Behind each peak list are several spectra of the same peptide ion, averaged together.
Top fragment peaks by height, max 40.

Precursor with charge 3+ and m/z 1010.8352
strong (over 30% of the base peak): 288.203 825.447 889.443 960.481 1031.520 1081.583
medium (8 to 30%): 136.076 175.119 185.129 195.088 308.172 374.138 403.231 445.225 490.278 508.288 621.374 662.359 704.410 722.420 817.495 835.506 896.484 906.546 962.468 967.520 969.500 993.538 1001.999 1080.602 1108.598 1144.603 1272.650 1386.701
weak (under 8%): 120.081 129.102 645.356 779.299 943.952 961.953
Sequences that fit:
1. GHISLITLASDPEM[Oxidation]YNQLAAPM[Oxidation]LEDLR (99%)
Modifications: oxidation on M14 and oxidation on M22
Formula: C131H212N34O44S2
Bond coverage: 18 of 26
Assigned peaks:
- 136.076: Imm-Y
- 175.119: y1
- 185.129: internal-LA
- 195.088: b2
- 288.203: y2
- 308.172: b3
- 374.138: internal-PEM[Oxidation]
- 403.231: y3
- 445.225: y7^2+
- 490.278: b5-18
- 508.288: b5
- 621.374: b6
- 645.356: y5
- 704.410: b7-18
- 722.420: b7
- 779.299: internal-PEM[Oxidation]YNQ
- 817.495: b8-18
- 825.447: y7-64
- 835.506: b8
- 889.443: y7
- 896.484: y8-64
- 906.546: b9
- 943.952: b17^2+
- 960.481: y8
- 961.953: y16^2+
- 962.468: y16^2+ isotope
- 967.520: y9-64
- 1031.520: y9
- 1080.602: a11
- 1108.598: b11
- 1144.603: y10
- 1272.650: y11
- 1386.701: y12

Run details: The sample material stems from Escherichia coli. The technique used to fragment the peptides was HCD.